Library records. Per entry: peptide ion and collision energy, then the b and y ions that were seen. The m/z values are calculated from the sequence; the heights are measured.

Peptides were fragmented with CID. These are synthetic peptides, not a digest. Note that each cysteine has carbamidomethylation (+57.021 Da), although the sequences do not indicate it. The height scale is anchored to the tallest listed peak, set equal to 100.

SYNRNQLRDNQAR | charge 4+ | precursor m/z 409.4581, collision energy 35
(175.119 1) y1
(187.611 1) y3++
(244.632 1) y4++
(246.156 2) y2
(251.103 4) b2
(253.800 1) y6+++
(261.127 1) b4++
(291.495 1) y7+++
(302.146 1) y5++
(318.148 1) b5++
(334.181 1) y8+++
(344.849 1) b8+++
(365.146 2) b3
(374.215 4) y3
(380.196 21) y6++
(382.178 2) b6++
(383.192 1) b9+++
(421.206 1) b10+++
(424.229 4) y10+++
(436.738 12) y7++
(462.243 100) y11+++
(487.571 2) b12+++
(500.768 4) y8++
(516.598 11) y12+++
(516.770 11) b8++
(521.247 1) b4
(557.789 2) y9++
(574.284 1) b9++
(603.284 1) y5
(631.305 1) b10++
(635.290 1) b5
(695.335 1) b11++
(730.853 1) b12++
(763.348 1) b6
(774.393 1) y12++

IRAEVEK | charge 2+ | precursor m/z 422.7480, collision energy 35
(147.113 22) y1
(252.637 1) y4++
(270.192 3) b2
(276.155 14) y2
(285.174 3) b5++
(288.155 1) y5++
(341.230 7) b3
(349.695 4) b6++
(366.206 8) y6++
(375.224 20) y3
(470.272 36) b4
(504.266 2) y4
(569.341 41) b5
(575.304 8) y5
(698.383 100) b6
(731.405 5) y6

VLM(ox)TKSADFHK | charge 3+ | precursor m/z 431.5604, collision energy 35
(147.113 1) y1
(213.160 17) b2
(216.124 3) y3++
(273.637 1) y4++
(284.172 1) y2
(295.173 1) b5++
(309.156 1) y5++
(338.689 1) b6++
(352.672 4) y6++
(360.195 4) b3
(374.207 2) b7++
(416.719 1) y7++
(431.721 1) b8++
(461.243 1) b4
(467.243 10) y8++
(505.255 1) b9++
(540.761 100) y9++
(546.267 3) y4
(573.784 5) b10++
(589.338 5) b5
(597.303 43) y10++
(617.304 2) y5
(676.370 1) b6
(704.336 3) y6
(747.407 1) b7
(832.431 1) y7
(862.434 1) b8
(1009.502 1) b9
(1193.598 1) y10

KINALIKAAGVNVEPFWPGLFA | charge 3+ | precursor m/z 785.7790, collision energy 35
(214.137 1) b4++
(237.123 2) y2
(242.186 1) b2
(327.221 1) b6++
(350.207 1) y3
(356.229 1) b3
(391.268 1) b7++
(407.229 1) y4
(427.266 1) b4
(462.305 1) b9++
(490.816 1) b10++
(504.282 25) y5
(540.350 2) b5
(597.372 1) b12++
(646.906 2) b13++
(653.434 2) b6
(690.361 3) y6
(711.427 9) b14++
(759.954 1) b15++
(833.488 7) b16++
(837.429 1) y7
(851.951 1) y16++
(852.567 1) b8
(908.493 1) y17++
(923.604 1) b9
(926.528 100) b17++
(934.482 3) y8
(965.035 1) y18++
(975.054 1) b18++
(980.625 1) b10
(1000.554 1) y19++
(1003.565 11) b19++
(1057.575 1) y20++
(1060.107 41) b20++
(1063.525 1) y9
(1079.693 1) b11
(1133.641 1) b21++
(1162.593 1) y10
(1193.736 1) b12
(1276.636 1) y11
(1292.805 1) b13
(1375.704 1) y12
(1421.848 1) b14
(1432.726 1) y13
(1503.763 1) y14
(1518.900 1) b15
(1574.800 1) y15
(1665.969 1) b16

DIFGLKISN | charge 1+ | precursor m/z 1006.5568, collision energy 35
(333.177 1) y3
(376.187 1) b3
(433.208 17) b4
(461.272 9) y4
(546.292 29) b5
(574.356 2) y5
(631.377 9) y6
(674.387 10) b6
(778.446 14) y7
(787.471 100) b7
(874.503 33) b8
(891.530 11) y8

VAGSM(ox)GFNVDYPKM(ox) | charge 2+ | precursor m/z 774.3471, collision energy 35
(228.134 1) b3
(294.148 9) y2
(315.166 1) b4
(391.201 100) y3
(441.705 1) y7++
(462.202 3) b5
(515.239 1) y8++
(519.223 1) b6
(543.750 1) y9++
(554.264 50) y4
(617.268 3) y10++
(660.784 5) y11++
(666.292 7) b7
(669.291 36) y5
(689.294 23) y12++
(724.813 12) y13++
(768.360 2) y6
(780.334 2) b8
(879.403 18) b9
(882.403 21) y7
(994.430 41) b10
(1029.471 6) y8
(1086.492 22) y9
(1157.493 69) b11
(1233.528 7) y10
(1254.546 1) b12
(1320.560 1) y11
(1377.581 4) y12
(1382.641 4) b13
(1448.618 1) y13

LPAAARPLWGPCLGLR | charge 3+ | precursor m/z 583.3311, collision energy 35
(173.116 1) y3++
(175.119 1) y1
(211.144 4) b2
(282.181 2) b3
(288.203 1) y2
(290.682 1) b6++
(339.208 1) b7++
(345.224 2) y3
(353.218 2) b4
(358.200 5) y6++
(386.710 4) y7++
(395.750 1) b8++
(424.255 1) b5
(458.309 2) y4
(479.750 2) y8++
(488.790 3) b9++
(517.301 3) b10++
(536.292 1) y9++
(580.357 1) b6
(618.339 1) y5
(645.842 1) b12++
(662.869 4) y11++
(677.409 1) b7
(698.388 16) y12++
(702.384 1) b13++
(715.392 4) y6
(730.895 1) b14++
(733.906 25) y13++
(769.425 100) y14++
(772.413 4) y7
(787.437 1) b15++
(790.493 2) b8
(817.951 22) y15++
(958.493 1) y8
(976.573 2) b9
(1033.594 1) b10
(1168.630 1) y10

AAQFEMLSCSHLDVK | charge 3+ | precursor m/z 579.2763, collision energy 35
(181.108 1) y3++
(246.181 12) y2
(271.140 7) b3
(306.179 1) y5++
(349.695 1) y6++
(361.208 1) y3
(418.208 5) b4
(429.711 3) y7++
(473.227 17) y8++
(474.292 3) y4
(529.769 11) y9++
(547.251 9) b5
(595.289 14) y10++
(611.351 2) y5
(631.768 2) b11++
(659.810 31) y11++
(678.292 3) b6
(688.310 1) b12++
(698.383 1) y6
(733.344 100) y12++
(745.824 24) b13++
(791.376 5) b7
(795.358 2) b14++
(797.374 59) y13++
(832.892 5) y14++
(858.414 1) y7
(878.408 3) b8
(945.446 1) y8
(1038.438 1) b9
(1058.530 1) y9
(1125.470 1) b10
(1189.570 1) y10
(1262.529 1) b11
(1318.613 1) y11
(1490.640 1) b13

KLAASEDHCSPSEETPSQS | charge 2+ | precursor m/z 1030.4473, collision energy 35
(313.223 5) b3
(321.140 2) y3
(384.261 2) b4
(418.193 47) y4
(471.293 1) b5
(519.241 16) y5
(550.245 1) b10++
(600.335 4) b6
(642.288 1) b12++
(648.284 2) y6
(706.809 2) b13++
(715.362 20) b7
(730.783 1) y13++
(771.330 8) b14++
(777.326 2) y7
(795.305 1) y14++
(821.854 18) b15++
(838.821 2) y15++
(852.421 17) b8
(864.358 2) y8
(870.381 9) b16++
(874.339 1) y16++
(909.858 4) y17++
(913.897 20) b17++
(961.411 41) y9
(966.400 3) y18++
(977.926 100) b18++
(1012.452 51) b9
(1048.443 9) y10
(1099.484 43) b10
(1196.536 3) b11
(1208.474 7) y11
(1283.568 7) b12
(1345.532 21) y12
(1412.611 21) b13
(1460.559 10) y13
(1541.654 39) b14
(1589.602 3) y14
(1642.701 86) b15
(1676.634 5) y15
(1739.754 1) b16
(1747.671 4) y16
(1818.708 2) y17
(1826.786 1) b17
(1931.792 1) y18

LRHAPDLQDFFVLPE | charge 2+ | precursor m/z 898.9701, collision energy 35
(270.192 1) b2
(358.197 3) y3
(407.251 1) b3
(457.266 1) y4
(466.259 1) b8++
(478.288 2) b4
(523.773 1) b9++
(575.341 1) b5
(597.307 2) b10++
(604.334 1) y5
(670.841 12) b11++
(690.368 3) b6
(720.375 44) b12++
(751.403 2) y6
(764.378 1) y13++
(776.917 100) b13++
(803.452 1) b7
(825.444 5) b14++
(842.428 1) y14++
(866.429 1) y7
(931.511 2) b8
(994.488 1) y8
(1046.538 8) b9
(1107.572 1) y9
(1193.606 3) b10
(1222.599 1) y10
(1319.652 1) y11
(1340.675 3) b11
(1390.689 1) y12
(1439.743 10) b12
(1527.748 1) y13
(1552.827 26) b13

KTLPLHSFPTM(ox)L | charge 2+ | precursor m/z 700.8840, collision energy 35
(230.150 2) b2
(279.137 15) y2
(343.234 12) b3
(380.185 6) y3
(389.235 1) b7++
(440.287 2) b4
(462.769 2) b8++
(477.238 100) y4
(481.244 1) y8++
(511.295 2) b9++
(529.771 2) y9++
(553.371 18) b5
(561.819 5) b10++
(586.313 3) y10++
(624.306 26) y5
(635.337 68) b11++
(690.430 35) b6
(711.338 9) y6
(777.462 19) b7
(848.397 24) y7
(924.530 89) b8
(961.481 3) y8
(1021.583 5) b9
(1058.534 60) y9
(1122.631 11) b10
(1171.618 11) y10
(1269.666 1) b11
(1272.666 14) y11

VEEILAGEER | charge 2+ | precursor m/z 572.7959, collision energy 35
(175.119 1) y1
(229.118 22) b2
(281.135 1) y5++
(304.162 9) y2
(358.161 22) b3
(394.219 1) y7++
(433.204 9) y3
(458.740 5) y8++
(471.245 32) b4
(490.226 100) y4
(523.262 2) y9++
(561.263 80) y5
(584.329 25) b5
(655.366 62) b6
(674.347 62) y6
(712.388 7) b7
(787.431 25) y7
(841.430 7) b8
(916.473 54) y8
(970.473 3) b9
(1045.516 2) y9